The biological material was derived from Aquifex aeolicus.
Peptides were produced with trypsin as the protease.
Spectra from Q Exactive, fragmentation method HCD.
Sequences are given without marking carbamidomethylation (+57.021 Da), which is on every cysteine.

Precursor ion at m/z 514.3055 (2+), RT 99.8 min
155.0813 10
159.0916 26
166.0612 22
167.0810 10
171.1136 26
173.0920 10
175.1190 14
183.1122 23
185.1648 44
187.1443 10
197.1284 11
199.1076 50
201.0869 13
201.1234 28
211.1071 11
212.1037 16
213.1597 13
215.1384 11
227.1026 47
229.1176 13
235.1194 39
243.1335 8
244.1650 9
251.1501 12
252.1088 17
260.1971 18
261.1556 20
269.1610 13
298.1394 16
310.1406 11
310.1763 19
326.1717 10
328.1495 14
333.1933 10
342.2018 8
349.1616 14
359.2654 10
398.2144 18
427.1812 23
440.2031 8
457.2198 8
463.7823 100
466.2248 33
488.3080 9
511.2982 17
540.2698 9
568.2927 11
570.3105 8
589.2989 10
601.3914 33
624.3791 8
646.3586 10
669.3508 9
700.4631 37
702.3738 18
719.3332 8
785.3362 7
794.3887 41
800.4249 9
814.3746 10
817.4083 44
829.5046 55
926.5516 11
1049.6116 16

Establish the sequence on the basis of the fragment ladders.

The 2+ precursor at m/z 514.3055 corresponds to a neutral mass of 1026.596 Da.

y ladder (C-terminus first), start = water + proton (19.018):
y2 260.1971: +241.1793 = perhaps K + L/I (order unknown)
y3 359.2654: +99.0683 = V
y4 488.3080: +129.0426 = E
y5 601.3914: +113.0834 = L/I
y6 700.4631: +99.0717 = V
y7 829.5046: +129.0415 = E
y8 926.5516: +97.0470 = P
Interval from the last y ion to the full peptide (MH+): 101.05 = T

b series, read from the N-terminus, beginning at a proton (1.007):
b2 199.1076: +198.1003 = perhaps P + T (order unknown)
b3 328.1495: +129.0419 = E
b(n) 669.3508: +341.2013 = an unresolved gap
Final b -> MH+ less water: 340.24 = an unresolved gap

These steps get as far as TPEVLEV<241.1793>, leaving the gaps open. L stands for leucine or isoleucine, which have the same mass.

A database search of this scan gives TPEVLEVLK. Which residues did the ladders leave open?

The gap of 241.1793 is LK, calculated 241.179.
The peptide's calculated mass is 1026.596 Da.

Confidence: almost certain
Ions assigned: [(171.11, "a2"), (199.11, "b2"), (260.20, "y2"), (310.14, "b3-H2O"), (326.17, "PEV internal"), (328.15, "b3"), (342.20, "EVL internal"), (359.27, "y3"), (463.78, "y8++"), (488.31, "y4"), (601.39, "y5"), (669.35, "b6"), (700.46, "y6"), (829.50, "y7"), (926.55, "y8")]